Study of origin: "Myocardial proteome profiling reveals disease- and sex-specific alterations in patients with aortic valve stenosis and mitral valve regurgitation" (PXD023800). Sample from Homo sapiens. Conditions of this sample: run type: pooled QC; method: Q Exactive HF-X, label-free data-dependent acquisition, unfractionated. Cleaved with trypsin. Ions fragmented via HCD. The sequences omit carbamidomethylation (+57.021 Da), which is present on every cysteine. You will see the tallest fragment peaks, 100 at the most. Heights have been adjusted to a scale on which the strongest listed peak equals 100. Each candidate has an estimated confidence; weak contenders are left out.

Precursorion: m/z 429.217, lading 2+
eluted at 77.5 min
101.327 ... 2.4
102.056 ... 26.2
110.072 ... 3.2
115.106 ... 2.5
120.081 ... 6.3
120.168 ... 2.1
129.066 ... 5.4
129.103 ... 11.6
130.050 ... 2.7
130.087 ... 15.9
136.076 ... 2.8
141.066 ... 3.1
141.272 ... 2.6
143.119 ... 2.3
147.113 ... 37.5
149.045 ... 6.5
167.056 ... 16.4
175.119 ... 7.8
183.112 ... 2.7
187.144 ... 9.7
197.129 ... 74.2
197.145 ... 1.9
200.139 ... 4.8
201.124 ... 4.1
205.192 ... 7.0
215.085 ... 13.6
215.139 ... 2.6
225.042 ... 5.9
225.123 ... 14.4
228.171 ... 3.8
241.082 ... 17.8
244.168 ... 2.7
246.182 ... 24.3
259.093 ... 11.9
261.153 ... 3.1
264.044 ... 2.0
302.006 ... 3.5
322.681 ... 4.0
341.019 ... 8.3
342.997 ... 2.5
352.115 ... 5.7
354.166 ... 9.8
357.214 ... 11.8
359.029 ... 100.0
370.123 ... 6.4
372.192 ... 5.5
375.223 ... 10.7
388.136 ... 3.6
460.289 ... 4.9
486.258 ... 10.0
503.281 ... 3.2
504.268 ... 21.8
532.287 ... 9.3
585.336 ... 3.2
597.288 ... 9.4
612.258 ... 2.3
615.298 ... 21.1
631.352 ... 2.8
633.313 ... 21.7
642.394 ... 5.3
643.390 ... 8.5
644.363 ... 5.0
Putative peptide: (-17.03)-QLEEEVK
Confidence: near certain, 99%
Molecular formula: C37H60N8O15 | Bond coverage: 5 of 6 | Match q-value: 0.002 | Precursor neutral mass: 856.419 Da
Peaks accounted for: {"102.056": "E immonium", "129.103": "y1-H2O", "130.087": "y1-NH3", "147.113": "y1", "197.129": "a2", "225.123": "b2", "228.171": "y2-H2O", "241.082": "internal EE-H2O", "246.182": "y2", "259.093": "internal EE", "354.166": "b3", "357.214": "y3-H2O", "370.123": "internal EEE-H2O", "375.223": "y3", "388.136": "internal EEE", "486.258": "y4-H2O", "504.268": "y4", "612.258": "b5", "615.298": "y5-H2O", "633.313": "y5"}